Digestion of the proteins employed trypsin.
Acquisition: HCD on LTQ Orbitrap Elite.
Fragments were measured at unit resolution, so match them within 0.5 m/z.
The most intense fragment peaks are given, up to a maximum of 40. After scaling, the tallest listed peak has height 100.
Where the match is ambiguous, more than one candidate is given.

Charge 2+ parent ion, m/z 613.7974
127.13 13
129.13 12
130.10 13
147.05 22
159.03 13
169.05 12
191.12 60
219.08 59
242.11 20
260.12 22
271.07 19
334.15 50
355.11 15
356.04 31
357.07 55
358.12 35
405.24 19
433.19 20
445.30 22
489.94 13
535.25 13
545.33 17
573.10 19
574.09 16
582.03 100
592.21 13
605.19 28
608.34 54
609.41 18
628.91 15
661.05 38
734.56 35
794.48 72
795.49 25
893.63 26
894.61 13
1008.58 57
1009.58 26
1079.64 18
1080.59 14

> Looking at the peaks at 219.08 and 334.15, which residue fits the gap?
The residue matching the gap of 115.07 is aspartate (D), residue mass 115.03.

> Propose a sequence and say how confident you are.
1. M(ox)ADVWYNAIK [0.99]

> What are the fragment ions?
- y1-H2O, 129.13
- y1-NH3, 130.10
- y1, 147.05
- imm. W, 159.03
- a2, 191.12
- b2, 219.08
- y2-H2O, 242.11
- y2, 260.12
- b3, 334.15
- a4, 405.24
- b4, 433.19
- y4, 445.30
- y5, 608.34
- y5 isotope, 609.41
- y6, 794.48
- y6 isotope, 795.49
- y7, 893.63
- y7 isotope, 894.61
- y8, 1008.58
- y8 isotope, 1009.58
- y9, 1079.64

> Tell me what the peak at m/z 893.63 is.
Identity of m/z 893.63: y7 - the last 7 residues (VWYNAIK), charge 1+.